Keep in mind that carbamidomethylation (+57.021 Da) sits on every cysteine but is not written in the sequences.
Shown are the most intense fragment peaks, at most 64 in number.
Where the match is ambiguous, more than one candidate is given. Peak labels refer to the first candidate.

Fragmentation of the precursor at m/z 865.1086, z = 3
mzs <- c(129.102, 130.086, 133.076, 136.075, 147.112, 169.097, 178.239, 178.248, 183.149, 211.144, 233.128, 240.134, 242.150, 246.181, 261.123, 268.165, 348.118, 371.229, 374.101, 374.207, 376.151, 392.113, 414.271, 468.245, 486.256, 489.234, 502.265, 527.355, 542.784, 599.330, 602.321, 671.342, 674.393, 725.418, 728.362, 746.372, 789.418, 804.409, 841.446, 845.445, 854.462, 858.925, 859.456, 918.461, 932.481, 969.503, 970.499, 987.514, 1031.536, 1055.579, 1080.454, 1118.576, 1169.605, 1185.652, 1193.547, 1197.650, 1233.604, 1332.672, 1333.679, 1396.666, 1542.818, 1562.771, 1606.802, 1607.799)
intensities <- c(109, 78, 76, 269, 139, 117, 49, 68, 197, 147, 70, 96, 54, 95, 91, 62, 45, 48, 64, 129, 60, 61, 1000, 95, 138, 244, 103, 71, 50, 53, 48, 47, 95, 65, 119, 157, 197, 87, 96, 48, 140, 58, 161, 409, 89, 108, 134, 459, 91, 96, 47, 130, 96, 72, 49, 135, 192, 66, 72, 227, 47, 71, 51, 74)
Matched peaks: 147.11 = y1 | 246.18 = y2 | 414.27 = y4 | 527.36 = y5 | 674.39 = y6 | 789.42 = y7 | 918.46 = y8 | 1031.54 = y9 | 1118.58 = y10 | 1233.60 = y11 | 1396.67 = y12 | 1606.80 = y14 | 371.23 = b3 | 486.26 = b4 | 746.37 = b6 | 859.46 = b7 | 987.51 = b8 | 542.78 = b9^2 | 1197.65 = b10 | 599.33 = b10^2 | 1562.77 = b13 | 129.10 = y1-H2O | 130.09 = y1-NH3 | 725.42 = y7-CH4SO | 854.46 = y8-CH4SO | 1169.61 = y11-CH4SO | 1332.67 = y12-CH4SO | 858.93 = y15-H2O^2 | 240.13 = b2-H2O | 468.25 = b4-H2O | 728.36 = b6-H2O | 841.45 = b7-H2O | 969.50 = b8-H2O | 169.10 = int(PA) | 183.15 = int(PL-CO) | 211.14 = int(PL) | 233.13 = int(PY-CO) | 242.15 = int(LQ) | 261.12 = int(PY) | 268.17 = int(PAV) | 374.10 = int(EDM[+15.9949]-H2O) | 374.21 = int(PYL) | 376.15 = int(DPY) | 392.11 = int(EDM[+15.9949]) | 489.23 = int(IDPY) | 502.27 = int(PYLQ) | 136.08 = imm Y | 1333.68 = y12-CH4SO M+1 | 1607.80 = y14 M+1
Peptide: EKIDPYLQPLYDSLEDM[+15.9949]IPAVK
P(correct): 0.99
Elemental formula: C118H185N25O38S | Monoisotopic mass: 2592.3033 Da | Precursor mass error: +0.3 ppm | Share of listed intensity explained: 87% | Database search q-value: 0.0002 | Residues the ladder does not order: E1-I3, P5-Y6, P19-A20

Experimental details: The biological source of the sample is Prevotella intermedia ATCC 25611 = DSM 20706. Recorded for this sample: strain: ATCC 25611. The protease used was trypsin. Fragmentation by HCD; spectra measured on Orbitrap Fusion Lumos.